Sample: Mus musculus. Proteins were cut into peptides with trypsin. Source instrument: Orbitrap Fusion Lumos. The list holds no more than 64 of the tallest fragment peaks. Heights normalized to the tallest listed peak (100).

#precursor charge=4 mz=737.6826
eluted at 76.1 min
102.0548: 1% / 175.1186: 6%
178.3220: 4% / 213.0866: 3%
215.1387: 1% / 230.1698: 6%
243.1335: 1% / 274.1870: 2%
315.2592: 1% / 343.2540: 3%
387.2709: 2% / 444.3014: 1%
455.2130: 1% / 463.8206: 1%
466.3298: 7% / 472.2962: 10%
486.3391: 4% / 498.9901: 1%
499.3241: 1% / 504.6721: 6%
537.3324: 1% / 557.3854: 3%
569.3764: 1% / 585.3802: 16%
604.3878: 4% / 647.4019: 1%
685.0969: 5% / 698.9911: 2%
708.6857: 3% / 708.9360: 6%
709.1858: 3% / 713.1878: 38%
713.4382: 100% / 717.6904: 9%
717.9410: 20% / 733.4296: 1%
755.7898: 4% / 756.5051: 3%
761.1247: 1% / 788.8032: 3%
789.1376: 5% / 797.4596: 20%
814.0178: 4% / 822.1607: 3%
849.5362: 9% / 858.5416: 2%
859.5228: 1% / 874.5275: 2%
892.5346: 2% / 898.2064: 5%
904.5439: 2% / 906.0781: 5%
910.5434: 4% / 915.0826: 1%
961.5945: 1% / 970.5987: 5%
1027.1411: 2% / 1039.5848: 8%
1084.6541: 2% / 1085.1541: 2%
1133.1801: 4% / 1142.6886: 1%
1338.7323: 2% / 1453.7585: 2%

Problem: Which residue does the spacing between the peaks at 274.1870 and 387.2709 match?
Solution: Gap: 113.0839 | Match: leucine or isoleucine (L/I) | Residue mass: 113.0841

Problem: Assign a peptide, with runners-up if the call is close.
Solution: (+229.16)-LEIPDLELADDLK(+229.16)K(+229.16)T(+79.97)VIVR, firm, 99%

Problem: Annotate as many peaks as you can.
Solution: 102.0548: imm(E), 175.1186: y1, 213.0866: internal PD, 215.1387: internal EI-CO, 230.1698: intact tag, 243.1335: internal EI, 274.1870: y2, 315.2592: a1, 343.2540: b1, 387.2709: y3, 444.3014: a2, 455.2130: internal EIPD, 463.8206: y6-H3PO4++, 472.2962: b2, 486.3391: y4, 498.9901: y8+++, 499.3241: y8+++ iso1, 537.3324: y9+++, 557.3854: a3, 569.3764: y5-H3PO4, 585.3802: b3, 698.9911: y8-H3PO4++, 713.1878: precursor-H3PO4++++, 713.4382: precursor-H3PO4++++ iso1, 733.4296: precursor-NH3++++, 756.5051: y9-H3PO4++, 761.1247: b14+++, 797.4596: b5, 814.0178: y10-H3PO4++, 849.5362: y11-H3PO4++, 892.5346: b6-H2O, 906.0781: y12-H3PO4++, 910.5434: b6, 970.5987: y13-H3PO4++, 1027.1411: y14-H3PO4++, 1039.5848: b7, 1084.6541: y15-H3PO4++, 1085.1541: y15-H3PO4++ iso1, 1133.1801: y16-H3PO4++, 1338.7323: b10, 1453.7585: b11

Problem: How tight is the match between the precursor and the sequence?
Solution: theoretical_mz=737.6827; error=-0.1 ppm.

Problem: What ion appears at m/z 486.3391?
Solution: Peak m/z 486.3391 -> y4: the last 4 residues (VIVR), charge 1+.

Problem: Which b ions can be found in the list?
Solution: b1, b2, b3, b5, b6, b7, b10, b11 and b14.

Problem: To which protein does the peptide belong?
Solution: Titin (Ttn, A2ASS6), residues 31230 to 31248.